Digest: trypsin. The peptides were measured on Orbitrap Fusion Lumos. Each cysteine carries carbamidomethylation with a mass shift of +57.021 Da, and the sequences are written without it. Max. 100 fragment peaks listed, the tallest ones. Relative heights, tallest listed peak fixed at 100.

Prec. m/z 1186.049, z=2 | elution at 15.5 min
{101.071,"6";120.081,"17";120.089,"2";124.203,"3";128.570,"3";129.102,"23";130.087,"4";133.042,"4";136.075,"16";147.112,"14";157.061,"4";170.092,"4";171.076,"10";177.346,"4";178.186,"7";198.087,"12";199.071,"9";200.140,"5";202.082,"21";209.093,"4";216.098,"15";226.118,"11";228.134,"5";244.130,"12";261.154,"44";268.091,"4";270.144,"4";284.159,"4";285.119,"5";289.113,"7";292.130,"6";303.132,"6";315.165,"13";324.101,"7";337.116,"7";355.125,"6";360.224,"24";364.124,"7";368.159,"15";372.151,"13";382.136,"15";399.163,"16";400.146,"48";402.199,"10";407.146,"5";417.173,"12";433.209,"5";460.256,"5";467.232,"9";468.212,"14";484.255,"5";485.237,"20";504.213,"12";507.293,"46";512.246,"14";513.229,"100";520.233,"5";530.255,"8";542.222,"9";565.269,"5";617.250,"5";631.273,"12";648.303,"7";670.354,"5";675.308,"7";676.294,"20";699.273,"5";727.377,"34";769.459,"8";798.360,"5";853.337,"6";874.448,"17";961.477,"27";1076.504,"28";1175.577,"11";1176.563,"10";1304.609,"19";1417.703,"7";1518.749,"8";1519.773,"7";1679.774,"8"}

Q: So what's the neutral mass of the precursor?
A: The calculation (m/z − 1.00728) × 2 returns 2370.083 Da.

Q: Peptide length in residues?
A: Number of residues: 20.

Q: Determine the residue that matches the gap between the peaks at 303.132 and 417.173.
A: The spacing of 114.041 matches asparagine (N), whose residue mass is 114.043.

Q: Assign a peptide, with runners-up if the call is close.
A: QSSNLYCTLEVDSFGYFVNK
Confidence: 99%
Other possibilities: -

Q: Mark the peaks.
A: 147.112 = y1, 261.154 = y2, 360.224 = y3, 507.293 = y4, 670.354 = y5, 727.377 = y6, 874.448 = y7, 961.477 = y8, 1076.504 = y9, 1175.577 = y10, 1304.609 = y11, 1417.703 = y12, 1518.749 = y13, 216.098 = b2, 303.132 = b3, 417.173 = b4, 530.255 = b5, 853.337 = b7, 129.102 = y1-H2O, 130.087 = y1-NH3, 244.130 = y2-NH3, 198.087 = b2-H2O, 199.071 = b2-NH3, 285.119 = b3-H2O, 399.163 = b4-H2O, 400.146 = b4-NH3, 512.246 = b5-H2O, 513.229 = b5-NH3, 675.308 = b6-H2O, 676.294 = b6-NH3, 101.071 = a1, 200.140 = int(NL-CO), 202.082 = int(SN), 228.134 = int(NL), 289.113 = int(SSN), 292.130 = int(SFG), 315.165 = int(SNL), 324.101 = int(YC), 368.159 = int(FGY), 402.199 = int(SSNL), 467.232 = int(GYFV), 504.213 = int(CTLE), 120.081 = imm. F, 133.042 = imm. C(cam), 136.075 = imm. Y

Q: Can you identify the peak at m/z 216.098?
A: m/z 216.098 represents b2, namely the first 2 residues (QS), charge 1+.

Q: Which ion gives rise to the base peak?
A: That peak, m/z 513.229, is b5-NH3: the first 5 residues (QSSNL), charge 1+ after loss of ammonia.